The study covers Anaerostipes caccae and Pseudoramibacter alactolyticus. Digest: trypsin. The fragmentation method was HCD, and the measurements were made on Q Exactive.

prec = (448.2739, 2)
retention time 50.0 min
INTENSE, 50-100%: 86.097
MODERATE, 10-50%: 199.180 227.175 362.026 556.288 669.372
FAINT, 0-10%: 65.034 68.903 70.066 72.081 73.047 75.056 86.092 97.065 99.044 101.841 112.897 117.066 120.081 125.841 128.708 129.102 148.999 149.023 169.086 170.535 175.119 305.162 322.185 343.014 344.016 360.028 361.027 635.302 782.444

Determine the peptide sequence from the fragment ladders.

For the precursor at m/z 448.2739 in charge state 2+, the neutral mass is 894.533 Da.

y ladder, read from the C-terminal end, beginning with water plus a proton (19.018):
y1 175.119: +156.101 = R
y2 322.185: +147.066 = F
y4 556.288: +234.103 = possibly A + Y, or F + S, or H + P
y5 669.372: +113.084 = L/I
Mass difference, last y ion to MH+: 226.17 = tentatively L/I + L/I

That gives <226.17>L<234.103>FR; these steps do not settle the rest. Mass does not tell L from I, so L stands for either.

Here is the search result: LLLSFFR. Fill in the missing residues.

LL weighs 226.168, for the gap of 226.17.
SF weighs 234.100, for the gap of 234.103.
Peptide mass: 894.533 Da (calculated).

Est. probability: 0.98
Peak identities:
86.097 → Imm-L/I
199.180 → a2
669.372 → y5
556.288 → y4
227.175 → b2
175.119 → y1
120.081 → Imm-F
305.162 → y2-NH3
322.185 → y2